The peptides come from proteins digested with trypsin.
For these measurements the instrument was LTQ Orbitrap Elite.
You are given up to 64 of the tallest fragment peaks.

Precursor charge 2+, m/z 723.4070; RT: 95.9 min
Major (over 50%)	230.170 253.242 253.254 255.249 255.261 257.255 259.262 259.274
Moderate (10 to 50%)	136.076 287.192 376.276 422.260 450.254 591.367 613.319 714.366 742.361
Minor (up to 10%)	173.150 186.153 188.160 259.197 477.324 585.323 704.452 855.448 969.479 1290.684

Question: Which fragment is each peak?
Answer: 376.276: y(1)+ +K(+229.16), 477.324: y(2)+ +T, 591.367: y(3)+ +N, 704.452: y(4)+ +L, 287.192: b(1)+ +(+229.16)-G, 450.254: b(2)+ +Y, 613.319: b(3)+ +Y, 742.361: b(4)+ +E, 855.448: b(5)+ +L, 259.197: a(1)+, 422.260: a(2)+, 585.323: a(3)+, 714.366: a(4)+, 136.076: immonium Y, 230.170: whole tag

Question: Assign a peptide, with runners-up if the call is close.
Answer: (+229.16)-GYYELNTK(+229.16) (99%)